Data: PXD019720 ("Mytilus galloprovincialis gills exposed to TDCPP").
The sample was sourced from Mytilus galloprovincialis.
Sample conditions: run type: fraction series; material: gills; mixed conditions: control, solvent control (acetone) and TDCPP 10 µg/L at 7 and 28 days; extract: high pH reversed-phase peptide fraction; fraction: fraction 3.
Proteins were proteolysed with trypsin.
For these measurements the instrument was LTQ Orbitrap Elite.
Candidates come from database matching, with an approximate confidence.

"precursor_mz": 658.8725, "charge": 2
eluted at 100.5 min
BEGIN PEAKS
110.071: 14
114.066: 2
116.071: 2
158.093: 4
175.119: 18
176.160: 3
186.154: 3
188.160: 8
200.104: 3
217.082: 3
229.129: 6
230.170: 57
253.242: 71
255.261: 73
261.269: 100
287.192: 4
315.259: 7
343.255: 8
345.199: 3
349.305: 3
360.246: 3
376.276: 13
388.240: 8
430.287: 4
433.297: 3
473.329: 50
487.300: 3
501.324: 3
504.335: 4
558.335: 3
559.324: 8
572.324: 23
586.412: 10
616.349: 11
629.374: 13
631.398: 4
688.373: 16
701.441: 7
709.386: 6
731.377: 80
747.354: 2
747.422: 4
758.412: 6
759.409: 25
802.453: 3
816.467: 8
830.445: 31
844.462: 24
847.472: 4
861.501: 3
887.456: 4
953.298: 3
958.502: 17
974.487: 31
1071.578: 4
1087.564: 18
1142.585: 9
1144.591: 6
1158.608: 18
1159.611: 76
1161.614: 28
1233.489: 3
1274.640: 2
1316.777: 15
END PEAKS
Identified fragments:
m/z 175.119: y1 +R
m/z 487.300: y4 +QLA
m/z 558.335: y5 +A
m/z 629.374: y6 +A
m/z 758.412: y7 +E
m/z 887.456: y8 +E
m/z 974.487: y9 +S
m/z 343.255: b1 +[+229.1629]-L
m/z 430.287: b2 +S
m/z 559.324: b3 +E
m/z 688.373: b4 +E
m/z 759.409: b5 +A
m/z 830.445: b6 +A
m/z 958.502: b7 +Q
m/z 1071.578: b8 +L
m/z 158.093: y1-NH3
m/z 229.129: y2-NH3
m/z 315.259: a1
m/z 802.453: a6
m/z 230.170: whole tag
Proposed sequence: [+229.1629]-LSEEAAQLAR
Confidence: firm, 99%
Mods: a TMT 6/10/11-plex tag on the N-terminus | Calculated mass: 1315.7299 Da | Precursor mass error: +0.4 ppm | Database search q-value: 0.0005 | From protein: Uncharacterized protein (MGAL_10B000692, A0A8B6E882) | Order taken from the database: none
Likely also present: [+229.1629]-GTIDDIPK[+229.1629] (2+, m/z 658.89): y1 376.276, b2 388.240, y2 473.329, b3 501.324, y3 586.412, b4 616.349, y4 701.441, b5 731.377, y5 816.467, b6 844.462